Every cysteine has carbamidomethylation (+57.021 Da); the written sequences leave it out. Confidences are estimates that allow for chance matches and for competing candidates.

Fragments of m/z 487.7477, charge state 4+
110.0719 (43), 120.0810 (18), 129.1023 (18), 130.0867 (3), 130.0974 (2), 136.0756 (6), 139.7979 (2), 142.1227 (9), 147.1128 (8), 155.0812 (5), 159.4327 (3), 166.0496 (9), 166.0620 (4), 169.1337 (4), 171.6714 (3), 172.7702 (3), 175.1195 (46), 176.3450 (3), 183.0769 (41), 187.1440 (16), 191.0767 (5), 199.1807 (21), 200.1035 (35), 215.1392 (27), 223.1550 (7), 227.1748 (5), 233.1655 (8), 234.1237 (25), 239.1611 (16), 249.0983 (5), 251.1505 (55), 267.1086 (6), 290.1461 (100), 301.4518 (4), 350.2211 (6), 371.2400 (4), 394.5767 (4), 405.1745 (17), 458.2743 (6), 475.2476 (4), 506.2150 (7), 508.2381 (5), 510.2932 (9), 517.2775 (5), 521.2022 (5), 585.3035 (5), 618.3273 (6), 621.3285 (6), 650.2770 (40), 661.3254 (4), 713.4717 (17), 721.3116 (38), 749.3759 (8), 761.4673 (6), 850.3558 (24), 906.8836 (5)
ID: AQLHVQGLLHEAGSTDDR at M+1 (0.90)
Monoisotopic mass: 1945.9606 Da
Explained intensity: 63%
Precursor neutral mass: 1946.962 Da (M+1 peak)
Fragment ions: immonium H 110.0719, y1 175.1195, b2-NH3 183.0769, int. LL-CO 199.1807, b2 200.1035, int. LH-CO 223.1550, int. LL 227.1748, int. HE-H2O 249.0983, int. LH 251.1505, int. HE 267.1086, y2 290.1461, int. LHV 350.2211, y3 405.1745, y4 506.2150, y6 650.2770, y7 721.3116, y14++ 749.3759, y8 850.3558

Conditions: Sample from Homo sapiens. Cleavage enzyme: trypsin. The peptide ions were fragmented by HCD.